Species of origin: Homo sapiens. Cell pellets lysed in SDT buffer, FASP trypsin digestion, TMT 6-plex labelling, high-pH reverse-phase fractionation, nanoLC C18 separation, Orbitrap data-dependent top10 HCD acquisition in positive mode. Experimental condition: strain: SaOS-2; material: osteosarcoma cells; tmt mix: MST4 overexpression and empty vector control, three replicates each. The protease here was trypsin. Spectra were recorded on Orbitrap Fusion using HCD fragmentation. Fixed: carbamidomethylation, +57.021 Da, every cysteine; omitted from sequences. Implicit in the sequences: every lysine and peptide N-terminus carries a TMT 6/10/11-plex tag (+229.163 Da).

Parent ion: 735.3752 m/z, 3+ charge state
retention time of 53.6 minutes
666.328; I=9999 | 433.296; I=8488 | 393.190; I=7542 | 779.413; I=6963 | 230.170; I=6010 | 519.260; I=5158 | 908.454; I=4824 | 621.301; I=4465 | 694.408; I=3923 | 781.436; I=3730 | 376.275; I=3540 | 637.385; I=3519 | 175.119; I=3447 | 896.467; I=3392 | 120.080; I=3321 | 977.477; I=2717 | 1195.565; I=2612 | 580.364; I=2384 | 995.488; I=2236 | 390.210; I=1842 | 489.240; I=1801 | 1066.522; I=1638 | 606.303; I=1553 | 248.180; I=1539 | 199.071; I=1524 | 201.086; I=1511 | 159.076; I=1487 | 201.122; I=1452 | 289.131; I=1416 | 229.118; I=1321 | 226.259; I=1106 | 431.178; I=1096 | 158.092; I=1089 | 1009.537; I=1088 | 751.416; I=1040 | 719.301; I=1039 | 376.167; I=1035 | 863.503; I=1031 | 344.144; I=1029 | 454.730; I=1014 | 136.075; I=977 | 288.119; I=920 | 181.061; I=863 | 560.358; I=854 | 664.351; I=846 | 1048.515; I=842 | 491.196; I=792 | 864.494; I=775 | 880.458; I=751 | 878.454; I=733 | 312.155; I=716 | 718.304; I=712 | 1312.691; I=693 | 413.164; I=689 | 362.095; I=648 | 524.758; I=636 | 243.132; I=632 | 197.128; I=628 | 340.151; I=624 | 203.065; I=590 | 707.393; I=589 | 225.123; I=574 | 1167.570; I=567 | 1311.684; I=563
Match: SSDFLESAELDSGGFGK
Estimated probability: 99%
Other contenders: none close
Modifications: only the fixed ones; Chemical formula: C91[13C]8H152N20[15N]2O34; Matched intensity: 65%; Cleavages seen: 14 of 16; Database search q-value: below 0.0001; From protein: Receptor-interacting serine/threonine-protein kinase 1 (RIPK1, Q13546); Location: 14-30; Neutral mass: 2203.104 Da
Assigned peaks:
666.328; I=9999 b4 | 433.296; I=8488 y2 | 393.190; I=7542 unassigned | 779.413; I=6963 b5 | 230.170; I=6010 tag ion | 519.260; I=5158 b3 | 908.454; I=4824 b6 | 621.301; I=4465 unassigned | 694.408; I=3923 y5 | 781.436; I=3730 y6 | 376.275; I=3540 y1 | 637.385; I=3519 y4 | 175.119; I=3447 unassigned | 896.467; I=3392 y7 | 120.080; I=3321 immonium F | 977.477; I=2717 b7-H2O | 1195.565; I=2612 b9 | 580.364; I=2384 y3 | 995.488; I=2236 b7 | 390.210; I=1842 unassigned | 489.240; I=1801 unassigned | 1066.522; I=1638 b8 | 606.303; I=1553 unassigned | 248.180; I=1539 unassigned | 199.071; I=1524 unassigned | 201.086; I=1511 int AE | 159.076; I=1487 int SA | 201.122; I=1452 int LD-CO | 289.131; I=1416 unassigned | 229.118; I=1321 int LD | 226.259; I=1106 unassigned | 431.178; I=1096 unassigned | 158.092; I=1089 unassigned | 1009.537; I=1088 unassigned | 751.416; I=1040 a5 | 719.301; I=1039 unassigned | 376.167; I=1035 unassigned | 863.503; I=1031 unassigned | 344.144; I=1029 unassigned | 454.730; I=1014 unassigned | 136.075; I=977 unassigned | 288.119; I=920 int ESA | 181.061; I=863 unassigned | 560.358; I=854 unassigned | 664.351; I=846 unassigned | 1048.515; I=842 b8-H2O | 491.196; I=792 unassigned | 864.494; I=775 unassigned | 880.458; I=751 a6 | 878.454; I=733 y7-H2O | 312.155; I=716 unassigned | 718.304; I=712 unassigned | 1312.691; I=693 unassigned | 413.164; I=689 unassigned | 362.095; I=648 unassigned | 524.758; I=636 unassigned | 243.132; I=632 int LE | 197.128; I=628 unassigned | 340.151; I=624 unassigned | 203.065; I=590 int SD | 707.393; I=589 unassigned | 225.123; I=574 int LE-H2O | 1167.570; I=567 a9 | 1311.684; I=563 unassigned